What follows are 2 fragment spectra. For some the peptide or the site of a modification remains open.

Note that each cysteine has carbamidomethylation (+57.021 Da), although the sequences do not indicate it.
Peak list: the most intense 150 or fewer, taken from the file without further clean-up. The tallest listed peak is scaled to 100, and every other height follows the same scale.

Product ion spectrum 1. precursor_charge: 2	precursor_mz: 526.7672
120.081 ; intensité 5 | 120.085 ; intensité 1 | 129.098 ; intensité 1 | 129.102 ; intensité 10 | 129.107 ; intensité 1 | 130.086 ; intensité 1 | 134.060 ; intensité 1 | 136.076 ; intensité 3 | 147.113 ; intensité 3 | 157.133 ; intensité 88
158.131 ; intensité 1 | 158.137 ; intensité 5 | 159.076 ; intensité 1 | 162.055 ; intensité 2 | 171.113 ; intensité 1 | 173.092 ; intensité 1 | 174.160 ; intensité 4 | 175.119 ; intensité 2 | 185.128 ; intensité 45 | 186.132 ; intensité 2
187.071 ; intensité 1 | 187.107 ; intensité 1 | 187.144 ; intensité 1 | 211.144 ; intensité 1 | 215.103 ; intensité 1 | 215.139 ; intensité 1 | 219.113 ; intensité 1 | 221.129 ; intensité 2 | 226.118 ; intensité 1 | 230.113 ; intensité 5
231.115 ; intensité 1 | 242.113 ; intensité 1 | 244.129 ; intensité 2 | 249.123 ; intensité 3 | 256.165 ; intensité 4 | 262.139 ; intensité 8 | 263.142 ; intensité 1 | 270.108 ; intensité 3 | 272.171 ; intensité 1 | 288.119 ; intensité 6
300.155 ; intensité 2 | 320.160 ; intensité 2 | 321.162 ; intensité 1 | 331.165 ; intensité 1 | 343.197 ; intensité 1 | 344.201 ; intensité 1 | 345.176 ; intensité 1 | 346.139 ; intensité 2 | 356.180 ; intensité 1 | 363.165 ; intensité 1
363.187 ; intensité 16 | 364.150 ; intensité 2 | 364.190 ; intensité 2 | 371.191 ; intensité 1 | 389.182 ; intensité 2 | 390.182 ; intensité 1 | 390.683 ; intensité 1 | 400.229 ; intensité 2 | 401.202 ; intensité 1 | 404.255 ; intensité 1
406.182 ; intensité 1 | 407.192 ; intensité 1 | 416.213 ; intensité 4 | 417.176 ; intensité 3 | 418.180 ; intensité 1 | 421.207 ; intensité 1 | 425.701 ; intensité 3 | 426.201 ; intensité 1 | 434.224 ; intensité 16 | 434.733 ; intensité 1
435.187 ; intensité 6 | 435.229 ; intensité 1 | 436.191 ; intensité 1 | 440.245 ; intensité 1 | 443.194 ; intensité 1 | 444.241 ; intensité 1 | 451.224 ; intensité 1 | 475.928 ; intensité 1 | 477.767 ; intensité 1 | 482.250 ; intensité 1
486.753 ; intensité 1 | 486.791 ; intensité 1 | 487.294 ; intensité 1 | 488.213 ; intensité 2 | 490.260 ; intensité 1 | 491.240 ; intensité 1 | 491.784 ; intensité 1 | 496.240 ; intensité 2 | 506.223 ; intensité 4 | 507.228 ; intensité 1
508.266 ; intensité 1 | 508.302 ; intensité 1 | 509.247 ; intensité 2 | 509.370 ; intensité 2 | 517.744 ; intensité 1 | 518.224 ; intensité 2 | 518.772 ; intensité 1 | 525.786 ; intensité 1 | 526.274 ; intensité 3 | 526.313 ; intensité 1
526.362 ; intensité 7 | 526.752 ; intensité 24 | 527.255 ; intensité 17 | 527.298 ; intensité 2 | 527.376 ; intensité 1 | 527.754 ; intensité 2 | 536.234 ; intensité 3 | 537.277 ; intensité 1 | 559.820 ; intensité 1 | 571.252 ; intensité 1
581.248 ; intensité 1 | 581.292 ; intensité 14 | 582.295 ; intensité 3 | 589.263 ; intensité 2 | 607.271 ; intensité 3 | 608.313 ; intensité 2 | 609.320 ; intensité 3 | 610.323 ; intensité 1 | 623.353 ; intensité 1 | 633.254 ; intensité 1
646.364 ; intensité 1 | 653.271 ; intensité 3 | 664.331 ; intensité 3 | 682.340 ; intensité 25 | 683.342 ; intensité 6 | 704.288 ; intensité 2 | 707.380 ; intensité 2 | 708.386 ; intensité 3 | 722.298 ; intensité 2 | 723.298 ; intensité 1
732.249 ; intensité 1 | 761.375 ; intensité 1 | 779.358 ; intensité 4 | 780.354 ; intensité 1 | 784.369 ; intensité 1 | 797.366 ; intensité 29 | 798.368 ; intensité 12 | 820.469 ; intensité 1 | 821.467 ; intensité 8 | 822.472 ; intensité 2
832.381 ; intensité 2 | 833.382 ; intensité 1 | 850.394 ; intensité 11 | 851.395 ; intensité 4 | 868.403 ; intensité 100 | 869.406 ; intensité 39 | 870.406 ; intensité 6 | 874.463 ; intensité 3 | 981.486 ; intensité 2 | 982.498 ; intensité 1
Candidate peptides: {"ALADTFATDK": 0.99}
Ion assignments:
mz,ion
120.081,imm. F
129.102,y1-H2O
130.086,y1-NH3
147.113,y1
157.133,a2
158.137,a2+i
159.076,int. AD-CO
173.092,int. AT
185.128,b2
186.132,b2+i
187.071,int. AD
219.113,int. FA
221.129,int. TF-CO
244.129,y2-H2O
249.123,int. TF
256.165,b3
262.139,y2
263.142,y2+i
270.108,int. ADT-H2O
288.119,int. ADT
300.155,int. LAD
320.160,int. TFA
321.162,int. TFA+i
343.197,a4
345.176,y3-H2O
346.139,int. DTF-H2O
363.187,y3
364.150,int. DTF
364.190,y3+i
371.191,b4
401.202,int. LADT
416.213,y4-H2O
421.207,int. TFAT
425.701,y8-H2O^2
426.201,y8-H2O^2+i
434.224,y4
435.187,int. ADTF
435.229,y4+i
436.191,int. ADTF+i
581.292,y5
582.295,y5+i
664.331,y6-H2O
682.340,y6
683.342,y6+i
779.358,y7-H2O
797.366,y7
798.368,y7+i
850.394,y8-H2O
851.395,y8-H2O+i
868.403,y8
869.406,y8+i
870.406,y8+2i
981.486,y9
982.498,y9+i

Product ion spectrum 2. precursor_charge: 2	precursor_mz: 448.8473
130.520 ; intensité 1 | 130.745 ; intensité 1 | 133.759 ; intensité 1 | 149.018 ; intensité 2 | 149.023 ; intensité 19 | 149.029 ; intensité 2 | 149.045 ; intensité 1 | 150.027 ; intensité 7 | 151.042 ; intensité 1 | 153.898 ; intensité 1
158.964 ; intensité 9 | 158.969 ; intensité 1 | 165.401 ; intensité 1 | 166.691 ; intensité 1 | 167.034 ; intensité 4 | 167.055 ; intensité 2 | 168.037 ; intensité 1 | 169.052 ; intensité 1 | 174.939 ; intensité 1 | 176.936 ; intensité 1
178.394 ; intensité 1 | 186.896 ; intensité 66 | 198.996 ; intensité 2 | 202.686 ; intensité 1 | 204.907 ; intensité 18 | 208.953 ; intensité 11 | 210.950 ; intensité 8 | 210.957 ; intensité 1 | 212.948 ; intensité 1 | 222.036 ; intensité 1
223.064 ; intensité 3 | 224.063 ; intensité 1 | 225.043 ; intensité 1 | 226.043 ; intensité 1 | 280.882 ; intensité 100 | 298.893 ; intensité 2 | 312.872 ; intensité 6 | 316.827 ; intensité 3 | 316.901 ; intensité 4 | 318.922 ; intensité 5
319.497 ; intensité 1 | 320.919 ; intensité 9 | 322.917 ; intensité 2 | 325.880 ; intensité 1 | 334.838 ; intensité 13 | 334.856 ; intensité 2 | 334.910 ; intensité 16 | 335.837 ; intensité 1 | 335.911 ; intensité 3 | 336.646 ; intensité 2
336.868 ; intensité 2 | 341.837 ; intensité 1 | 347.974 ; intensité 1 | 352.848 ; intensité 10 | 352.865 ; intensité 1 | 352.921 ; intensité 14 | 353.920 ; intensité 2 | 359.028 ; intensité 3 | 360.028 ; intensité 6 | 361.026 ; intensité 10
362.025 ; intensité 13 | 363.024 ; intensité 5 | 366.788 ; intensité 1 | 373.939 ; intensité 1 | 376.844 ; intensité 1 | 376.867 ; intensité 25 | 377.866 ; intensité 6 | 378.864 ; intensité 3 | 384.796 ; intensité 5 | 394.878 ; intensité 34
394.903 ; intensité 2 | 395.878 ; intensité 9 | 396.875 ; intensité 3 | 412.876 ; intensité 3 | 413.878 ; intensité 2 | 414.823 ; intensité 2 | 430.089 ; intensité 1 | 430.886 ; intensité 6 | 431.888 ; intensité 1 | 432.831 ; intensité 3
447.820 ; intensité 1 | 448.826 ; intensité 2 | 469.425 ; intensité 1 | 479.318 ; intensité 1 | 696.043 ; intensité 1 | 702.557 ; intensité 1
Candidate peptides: unidentified

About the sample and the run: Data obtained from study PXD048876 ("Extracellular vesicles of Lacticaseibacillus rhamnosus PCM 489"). Experimental condition: organism: Lacticaseibacillus rhamnosus; strain: PCM 489; material: extracellular vesicles; medium: MRS agar. The peptides come from proteins digested with trypsin. For these measurements the instrument was Q Exactive HF.